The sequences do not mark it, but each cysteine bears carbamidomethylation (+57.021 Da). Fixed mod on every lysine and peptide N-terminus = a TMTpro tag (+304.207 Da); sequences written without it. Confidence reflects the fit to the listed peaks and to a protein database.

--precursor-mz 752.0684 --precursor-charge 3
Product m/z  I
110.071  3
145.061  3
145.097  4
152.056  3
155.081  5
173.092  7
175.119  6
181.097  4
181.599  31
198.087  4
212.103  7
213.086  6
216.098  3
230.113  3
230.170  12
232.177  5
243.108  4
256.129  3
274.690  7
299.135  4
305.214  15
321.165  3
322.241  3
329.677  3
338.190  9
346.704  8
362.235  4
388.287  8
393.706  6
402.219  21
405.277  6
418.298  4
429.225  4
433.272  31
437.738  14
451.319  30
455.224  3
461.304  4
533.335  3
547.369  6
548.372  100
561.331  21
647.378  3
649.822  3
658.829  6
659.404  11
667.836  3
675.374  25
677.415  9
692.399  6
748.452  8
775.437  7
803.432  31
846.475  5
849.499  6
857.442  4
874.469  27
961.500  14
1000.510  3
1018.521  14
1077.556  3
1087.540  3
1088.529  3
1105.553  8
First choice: QQNQASGSQTATAEPK (very high)
Elemental formula: C81[13C]14H158N24[15N]4O34
Precursor mass error: -0.6 ppm
Matched intensity: 69%
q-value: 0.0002
Protein match: ABC-type glutathione-S-conjugate transporter (Abcc3, Q59DK8)
Organism: Mus musculus
Neutral mass: 2253.183 Da
Order not shown by the fragments: Q9-A11
Ion assignments: 145.061: internal SG, 145.097: internal TA-CO, 155.081: internal TA-H2O, 173.092: internal TA, 198.087: internal SQ-H2O, 212.103: internal QT-H2O, 216.098: internal SQ, 230.113: internal QT, 243.108: internal QN, 274.690: y2²⁺, 305.214: intact tag, 405.277: a1, 433.272: b1, 451.319: y1, 533.335: a2, 548.372: y2, 561.331: b2, 647.378: a3, 659.404: y3-H2O, 675.374: b3, 677.415: y3, 748.452: y4, 775.437: a4, 803.432: b4, 846.475: a5, 849.499: y5, 857.442: b5-NH3, 874.469: b5, 961.500: b6, 1000.510: b7-H2O, 1018.521: b7, 1077.556: a8, 1087.540: b8-H2O, 1088.529: b8-NH3, 1105.553: b8

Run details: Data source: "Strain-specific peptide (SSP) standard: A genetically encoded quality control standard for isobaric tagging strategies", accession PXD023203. Biological source: Mus musculus. The sample: material: liver; mixed channels: liver from 8 mouse strains (129S1/SvImJ, A/J, C57BL/6J, CAST/EiJ, NOD/ShiLtJ, NZO/HlLtJ, PWK/PhJ, WSB/EiJ). The enzyme used for digestion was trypsin. Fragment spectra were generated by HCD and measured on Orbitrap Eclipse.